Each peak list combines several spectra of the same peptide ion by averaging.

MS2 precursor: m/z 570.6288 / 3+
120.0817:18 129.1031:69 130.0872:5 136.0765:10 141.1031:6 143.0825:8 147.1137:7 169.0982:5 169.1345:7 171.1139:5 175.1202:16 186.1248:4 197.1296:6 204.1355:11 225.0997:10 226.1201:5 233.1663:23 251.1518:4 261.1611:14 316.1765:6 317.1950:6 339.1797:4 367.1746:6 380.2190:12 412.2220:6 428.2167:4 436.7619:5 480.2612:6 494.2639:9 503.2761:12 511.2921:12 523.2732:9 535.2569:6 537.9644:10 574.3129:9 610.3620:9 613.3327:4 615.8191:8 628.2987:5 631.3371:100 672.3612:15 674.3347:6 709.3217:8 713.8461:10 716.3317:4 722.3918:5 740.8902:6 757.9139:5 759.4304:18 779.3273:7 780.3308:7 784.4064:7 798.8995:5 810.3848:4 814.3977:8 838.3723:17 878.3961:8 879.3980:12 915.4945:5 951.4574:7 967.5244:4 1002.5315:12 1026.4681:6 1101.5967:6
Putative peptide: AASHLNDELKGAWAAR - almost certain
Chemical formula: C74H116N24O23
Calculated monoisotopic mass: 1708.8645 Da
Intensity explained: 45%
Backbone bonds with an ion: 11 of 15
From protein: ECA polysaccharide chain length modulation protein (wzzE, P0AG00)
Residues: 186-201
Species: Escherichia coli
Ions assigned: 143.0825 b2, 175.1202 y1, 186.1248 internal KG, 225.0997 internal SH, 251.1518 internal HL, 317.1950 y3, 339.1797 a4, 367.1746 b4, 380.2190 y7^2, 436.7619 y8^2, 480.2612 b5, 494.2639 y13^3, 503.2761 y4, 523.2732 y14^3, 574.3129 y5, 615.8191 y11^2, 631.3371 y6, 672.3612 y12^2, 740.8902 y13^2, 759.4304 y7, 784.4064 y14^2, 810.3848 a8, 838.3723 b8, 951.4574 b9

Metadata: Organism of origin: Escherichia coli. Peptide fragmentation: HCD.